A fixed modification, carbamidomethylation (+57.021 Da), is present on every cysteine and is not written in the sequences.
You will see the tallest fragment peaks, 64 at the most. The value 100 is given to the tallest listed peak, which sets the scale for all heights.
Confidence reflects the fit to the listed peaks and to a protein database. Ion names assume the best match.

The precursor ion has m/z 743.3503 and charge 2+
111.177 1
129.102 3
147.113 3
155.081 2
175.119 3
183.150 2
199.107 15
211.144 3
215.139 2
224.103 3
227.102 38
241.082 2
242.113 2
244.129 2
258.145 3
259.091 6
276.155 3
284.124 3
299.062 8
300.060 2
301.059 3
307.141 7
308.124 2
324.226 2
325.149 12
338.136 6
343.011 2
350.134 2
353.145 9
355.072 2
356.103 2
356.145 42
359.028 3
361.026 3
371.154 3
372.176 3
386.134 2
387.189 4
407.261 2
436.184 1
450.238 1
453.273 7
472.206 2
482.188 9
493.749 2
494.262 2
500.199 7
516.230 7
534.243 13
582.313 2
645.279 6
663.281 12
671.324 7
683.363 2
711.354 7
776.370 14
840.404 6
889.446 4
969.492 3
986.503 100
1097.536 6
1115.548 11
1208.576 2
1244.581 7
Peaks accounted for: 147.113 is y1 +K, 276.155 is y2 +E, 534.243 is y4 +EE, 663.281 is y5 +E, 776.370 is y6 +L, 889.446 is y7 +L, 986.503 is y8 +P, 493.749 is y8^2, 1115.548 is y9 +E, 1244.581 is y10 +E, 671.324 is y11^2 +P, 242.113 is b3 +SGP, 371.154 is b4 +E, 500.199 is b5 +E, 129.102 is y1-H2O, 258.145 is y2-H2O, 387.189 is y3-H2O, 516.230 is y4-H2O, 645.279 is y5-H2O, 969.492 is y8-NH3, 1097.536 is y9-H2O, 224.103 is b3-H2O, 353.145 is b4-H2O, 482.188 is b5-H2O, 472.206 is a5, 155.081 is internal GP, 183.150 is internal PL-CO, 199.107 is internal PE-CO, 211.144 is internal PL, 227.102 is internal PE, 241.082 is internal EE-H2O, 259.091 is internal EE, 284.124 is internal GPE, 324.226 is internal PLL, 338.136 is internal PEE-H2O, 356.145 is internal PEE, 372.176 is internal LEE, 453.273 is internal EPLL, 582.313 is internal PLLEE, 711.354 is internal PLLEEE
Best match: SGPEEPLLEEEEK
Match confidence: 0.99
Other candidates: -
Formula: C63H100N14O27; Calculated mass: 1484.6882 Da; Matched intensity: 83%; Bonds covered: 10 of 12; From protein: Reticulon-2 (RTN2, O75298); Measured neutral mass: 1484.686 Da

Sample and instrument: The sample derives from Homo sapiens. Fragmentation by HCD.